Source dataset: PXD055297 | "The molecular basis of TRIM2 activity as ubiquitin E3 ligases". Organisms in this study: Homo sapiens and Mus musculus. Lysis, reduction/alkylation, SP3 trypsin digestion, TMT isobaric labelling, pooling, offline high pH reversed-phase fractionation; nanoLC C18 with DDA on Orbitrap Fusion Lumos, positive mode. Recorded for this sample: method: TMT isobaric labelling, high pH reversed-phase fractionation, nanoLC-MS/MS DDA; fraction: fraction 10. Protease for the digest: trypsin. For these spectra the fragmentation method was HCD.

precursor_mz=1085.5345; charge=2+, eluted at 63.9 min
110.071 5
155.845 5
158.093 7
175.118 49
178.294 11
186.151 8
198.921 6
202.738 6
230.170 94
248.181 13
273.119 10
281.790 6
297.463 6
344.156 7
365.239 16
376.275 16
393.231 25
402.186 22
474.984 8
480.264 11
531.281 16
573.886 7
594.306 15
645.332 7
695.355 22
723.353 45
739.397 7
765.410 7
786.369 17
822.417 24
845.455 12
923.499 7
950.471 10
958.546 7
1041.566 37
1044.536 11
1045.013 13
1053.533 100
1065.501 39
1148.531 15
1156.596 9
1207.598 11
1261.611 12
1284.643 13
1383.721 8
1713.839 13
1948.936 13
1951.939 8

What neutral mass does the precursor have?
2169.054 Da, which is the difference m/z − 1.00728 multiplied by 2.

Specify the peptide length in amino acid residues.
It has 17 residues.

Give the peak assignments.
175.12 [y1] | 531.28 [y5] | 645.33 [y6] | 845.46 [y8] | 958.55 [y9] | 393.23 [b1] | 480.26 [b2] | 594.31 [b3] | 723.35 [b4] | 822.42 [b5] | 950.47 [b6] | 1065.50 [b7] | 158.09 [y1-17] | 273.12 [y2-17] | 344.16 [y3-17] | 1041.57 [y10-64] | 1156.60 [y11-64] | 1284.64 [y12-64] | 1383.72 [y13-64] | 1713.84 [y16-64] | 1148.53 [b8-64] | 365.24 [a1] | 695.36 [a4] | 1053.53 [p-64(2+)] | 230.17 [intact tag]

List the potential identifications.
(tmt)-YSNEVQDM(ox)ILSNAVADR
How sure: 99%

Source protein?
Stalled ribosome sensor GCN1 (Gcn1, E9PVA8, Mus musculus), residues 2505 to 2521.

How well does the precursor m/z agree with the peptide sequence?
The calculated m/z is 1085.5360, so the error is -1.4 ppm.

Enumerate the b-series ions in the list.
b1, b2, b3, b4, b5, b6 and b7.

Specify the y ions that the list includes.
y1, y5, y6, y8 and y9.